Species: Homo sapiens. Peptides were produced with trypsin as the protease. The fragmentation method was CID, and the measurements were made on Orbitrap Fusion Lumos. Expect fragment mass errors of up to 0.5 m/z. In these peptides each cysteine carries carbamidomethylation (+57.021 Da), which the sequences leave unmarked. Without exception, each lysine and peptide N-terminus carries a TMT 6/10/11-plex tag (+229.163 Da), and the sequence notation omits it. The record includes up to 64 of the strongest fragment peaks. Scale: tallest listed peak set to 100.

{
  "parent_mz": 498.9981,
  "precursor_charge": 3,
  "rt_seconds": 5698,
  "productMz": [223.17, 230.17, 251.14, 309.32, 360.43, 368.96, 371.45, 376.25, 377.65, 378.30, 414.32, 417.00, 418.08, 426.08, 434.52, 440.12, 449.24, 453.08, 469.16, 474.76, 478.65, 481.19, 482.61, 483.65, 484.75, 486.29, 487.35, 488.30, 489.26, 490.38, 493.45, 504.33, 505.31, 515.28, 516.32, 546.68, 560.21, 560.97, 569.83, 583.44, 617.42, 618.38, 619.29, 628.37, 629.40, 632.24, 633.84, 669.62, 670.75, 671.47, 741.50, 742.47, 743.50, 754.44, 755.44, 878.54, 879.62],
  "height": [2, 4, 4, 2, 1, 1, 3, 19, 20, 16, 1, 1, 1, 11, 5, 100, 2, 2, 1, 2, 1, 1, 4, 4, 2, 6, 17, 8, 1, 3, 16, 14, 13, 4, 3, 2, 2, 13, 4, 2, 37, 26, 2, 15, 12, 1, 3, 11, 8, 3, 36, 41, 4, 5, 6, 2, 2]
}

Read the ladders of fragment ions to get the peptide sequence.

The 3+ precursor ion, m/z 498.9981, has neutral mass 1493.972 Da.

From the C-terminus, the y series, with water plus one proton (19.018) as its origin:
y1 376.25: +357.23 = K(+229.16)
y2 504.33: +128.08 = Q
y3 617.42: +113.09 = L/I
y4 754.44: +137.02 = H
End of the y ladder to MH+: 740.54 = a gap, left open

Beginning at a proton (1.007), read the b ions from the N-terminus:
b(n) 515.28: +514.27 = perhaps E + R, or V + W, after taking off the terminal +229.16 (order unknown)
b(n) 628.37: +113.09 = L/I
b(n) 741.50: +113.13 = L/I
b(n) 878.54: +137.04 = H
Beyond the last b ion, up to the whole peptide (MH+, less water): 598.43 = a gap, left open

Putting the steps together: [514.27 Da]LLHLQK. This is not a full sequence. Mass does not tell L from I, so L stands for either.

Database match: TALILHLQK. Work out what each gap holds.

(+229.16)-TAL accounts for the 514.27 gap (calc. 514.332).
Total: 1493.970 Da calculated, 1493.972 Da from the precursor.

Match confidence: very high, 99%
Interpreted peaks: 309.32 = y3 2+, 371.45 = b5 2+, 376.25 = y1, 377.65 = y4 2+, 440.12 = b6 2+, 486.29 = y2-H2O, 487.35 = a3 or b7-H2O 2+, 504.33 = y2, 515.28 = b3, 617.42 = y3, 628.37 = b4, 741.50 = b5, 754.44 = y4, 878.54 = b6